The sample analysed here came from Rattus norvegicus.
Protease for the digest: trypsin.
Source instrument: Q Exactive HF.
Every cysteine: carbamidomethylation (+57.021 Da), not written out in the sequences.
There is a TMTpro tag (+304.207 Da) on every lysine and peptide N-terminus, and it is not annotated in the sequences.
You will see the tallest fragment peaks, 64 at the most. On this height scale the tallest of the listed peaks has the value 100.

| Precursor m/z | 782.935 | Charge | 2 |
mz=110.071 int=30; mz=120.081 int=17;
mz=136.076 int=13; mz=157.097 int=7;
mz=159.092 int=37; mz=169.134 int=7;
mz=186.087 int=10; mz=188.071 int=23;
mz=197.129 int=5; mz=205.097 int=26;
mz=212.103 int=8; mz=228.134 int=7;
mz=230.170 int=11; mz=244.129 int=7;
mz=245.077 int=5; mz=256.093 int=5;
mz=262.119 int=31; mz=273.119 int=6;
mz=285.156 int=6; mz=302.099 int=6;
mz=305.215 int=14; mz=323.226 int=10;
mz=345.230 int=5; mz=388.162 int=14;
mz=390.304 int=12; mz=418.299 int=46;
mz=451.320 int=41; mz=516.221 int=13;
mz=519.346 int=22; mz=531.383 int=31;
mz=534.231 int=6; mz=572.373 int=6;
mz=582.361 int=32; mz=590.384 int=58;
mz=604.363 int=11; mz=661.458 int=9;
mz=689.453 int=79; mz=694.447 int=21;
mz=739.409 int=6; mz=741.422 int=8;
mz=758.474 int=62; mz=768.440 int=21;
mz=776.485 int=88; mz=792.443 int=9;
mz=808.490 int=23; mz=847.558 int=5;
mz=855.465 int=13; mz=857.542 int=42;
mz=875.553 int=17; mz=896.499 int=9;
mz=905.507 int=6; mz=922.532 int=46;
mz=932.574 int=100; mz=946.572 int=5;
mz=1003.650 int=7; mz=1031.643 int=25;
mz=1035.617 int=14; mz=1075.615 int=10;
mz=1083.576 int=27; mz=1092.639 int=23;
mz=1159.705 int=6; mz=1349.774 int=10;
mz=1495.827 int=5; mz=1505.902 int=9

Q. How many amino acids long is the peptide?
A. 13 residues.

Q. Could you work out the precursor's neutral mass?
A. 1563.855 Da. Working: subtract the proton mass 1.00728 from the m/z, then multiply by 2.

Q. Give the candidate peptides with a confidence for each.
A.
1. LTAVSVGVQGSGW (prob. 99%)

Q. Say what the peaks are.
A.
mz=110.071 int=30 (?); mz=120.081 int=17 (?);
mz=136.076 int=13 (?); mz=157.097 int=7 (VG internal);
mz=159.092 int=37 (immonium W); mz=169.134 int=7 (?);
mz=186.087 int=10 (QG internal); mz=188.071 int=23 (?);
mz=197.129 int=5 (?); mz=205.097 int=26 (y1);
mz=212.103 int=8 (?); mz=228.134 int=7 (VQ internal);
mz=230.170 int=11 (?); mz=244.129 int=7 (SVG internal);
mz=245.077 int=5 (?); mz=256.093 int=5 (?);
mz=262.119 int=31 (y2); mz=273.119 int=6 (QGS internal);
mz=285.156 int=6 (GVQ internal); mz=302.099 int=6 (?);
mz=305.215 int=14 (whole tag); mz=323.226 int=10 (?);
mz=345.230 int=5 (?); mz=388.162 int=14 (y4-18);
mz=390.304 int=12 (a1); mz=418.299 int=46 (b1);
mz=451.320 int=41 (?); mz=516.221 int=13 (y5-18);
mz=519.346 int=22 (b2); mz=531.383 int=31 (?);
mz=534.231 int=6 (y5); mz=572.373 int=6 (b3-18);
mz=582.361 int=32 (?); mz=590.384 int=58 (b3);
mz=604.363 int=11 (?); mz=661.458 int=9 (a4);
mz=689.453 int=79 (b4); mz=694.447 int=21 (?);
mz=739.409 int=6 (?); mz=741.422 int=8 (?);
mz=758.474 int=62 (b5-18); mz=768.440 int=21 (?);
mz=776.485 int=88 (b5); mz=792.443 int=9 (?);
mz=808.490 int=23 (?); mz=847.558 int=5 (a6);
mz=855.465 int=13 (?); mz=857.542 int=42 (b6-18);
mz=875.553 int=17 (b6); mz=896.499 int=9 (?);
mz=905.507 int=6 (?); mz=922.532 int=46 (?);
mz=932.574 int=100 (b7); mz=946.572 int=5 (?);
mz=1003.650 int=7 (a8); mz=1031.643 int=25 (b8);
mz=1035.617 int=14 (?); mz=1075.615 int=10 (?);
mz=1083.576 int=27 (?); mz=1092.639 int=23 (?);
mz=1159.705 int=6 (b9); mz=1349.774 int=10 (?);
mz=1495.827 int=5 (?); mz=1505.902 int=9 (?)

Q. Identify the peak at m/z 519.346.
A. m/z 519.346 = b2; the first 2 residues (LT), charge 1+.